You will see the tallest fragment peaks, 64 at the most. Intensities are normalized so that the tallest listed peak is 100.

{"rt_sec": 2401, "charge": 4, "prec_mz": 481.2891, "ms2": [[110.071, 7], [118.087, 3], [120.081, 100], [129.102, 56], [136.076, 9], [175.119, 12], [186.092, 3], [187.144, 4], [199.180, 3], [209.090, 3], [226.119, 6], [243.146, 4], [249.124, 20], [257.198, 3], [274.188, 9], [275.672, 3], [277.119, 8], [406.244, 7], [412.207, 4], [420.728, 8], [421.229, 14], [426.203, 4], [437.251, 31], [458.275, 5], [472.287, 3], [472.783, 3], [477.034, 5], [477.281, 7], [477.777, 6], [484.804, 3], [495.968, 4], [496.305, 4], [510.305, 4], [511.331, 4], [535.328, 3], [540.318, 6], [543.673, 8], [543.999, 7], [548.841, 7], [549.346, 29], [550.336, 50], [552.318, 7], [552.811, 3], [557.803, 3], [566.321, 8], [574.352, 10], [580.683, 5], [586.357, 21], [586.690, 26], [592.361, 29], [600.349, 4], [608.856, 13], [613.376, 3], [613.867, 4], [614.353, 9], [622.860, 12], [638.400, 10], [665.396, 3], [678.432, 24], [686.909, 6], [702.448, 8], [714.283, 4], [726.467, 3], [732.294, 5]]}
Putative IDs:
#1 FENKKKKNNIKLYVR (confidence 0.99)
Mods: none
Molecular formula: C88H148N26O22
Theoretical neutral mass: 1921.1262 Da
Error: +0.6 ppm
Explained intensity: 62%
Cleavages seen: 13 of 14
Order taken from the database: none
Peak identities: 175.119 y1 | 274.188 y2 | 437.251 y3 | 550.336 y4 | 275.672 y4^2 | 678.432 y5 | 510.305 y8^2 | 574.352 y9^2 | 638.400 y10^2 | 702.448 y11^2 | 511.331 y12^3 | 549.346 y13^3 | 592.361 y14^3 | 277.119 b2 | 566.321 b9^2 | 622.860 b10^2 | 686.909 b11^2 | 458.275 b11^3 | 495.968 b12^3 | 557.803 b9-NH3^2 | 614.353 b10-NH3^2 | 249.124 a2 | 477.034 prec-NH3^4 | 243.146 int(NK) | 257.198 int(KK) | 120.081 imm. F | 136.076 imm. Y | 477.281 prec-NH3^4 M+1 | 496.305 b12^3 M+1

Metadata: Species listed for the study: Escherichia coli and Homo sapiens. Recorded for this sample: strain: A549; material: cells. No protease step here; the peptides were measured undigested. Peptides were fragmented with HCD and the spectra were recorded on Orbitrap Exploris 480.